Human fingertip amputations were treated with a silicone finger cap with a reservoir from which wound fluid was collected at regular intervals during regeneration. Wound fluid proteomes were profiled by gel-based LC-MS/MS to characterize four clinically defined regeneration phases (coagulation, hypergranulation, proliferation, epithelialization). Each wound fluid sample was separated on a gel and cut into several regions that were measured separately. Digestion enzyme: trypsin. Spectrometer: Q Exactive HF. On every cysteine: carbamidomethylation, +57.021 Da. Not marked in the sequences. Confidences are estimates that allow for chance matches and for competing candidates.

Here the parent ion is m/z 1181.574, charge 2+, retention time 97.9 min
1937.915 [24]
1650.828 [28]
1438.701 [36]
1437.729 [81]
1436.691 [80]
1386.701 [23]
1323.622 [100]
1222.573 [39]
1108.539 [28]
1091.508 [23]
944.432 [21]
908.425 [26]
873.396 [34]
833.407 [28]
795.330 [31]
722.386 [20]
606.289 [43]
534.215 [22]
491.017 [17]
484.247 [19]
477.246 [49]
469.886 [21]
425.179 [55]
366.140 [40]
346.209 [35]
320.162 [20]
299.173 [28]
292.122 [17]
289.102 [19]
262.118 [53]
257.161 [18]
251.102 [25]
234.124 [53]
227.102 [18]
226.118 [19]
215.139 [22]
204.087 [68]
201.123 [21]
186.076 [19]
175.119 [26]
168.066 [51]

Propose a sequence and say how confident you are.
NFYSAETILTNFQNLEMAQK (0.99)

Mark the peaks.
215.139,int. TI
234.124,a2
251.102,int. YS
257.161,y2-H2O
262.118,b2
346.209,y3
425.179,b3
477.246,y4
606.289,y5
795.330,b7-H2O
833.407,y7
908.425,b8-H2O
944.432,y8-NH3
1091.508,y9-NH3
1108.539,y9
1222.573,y10
1323.622,y11
1436.691,y12
1650.828,y14
1937.915,y17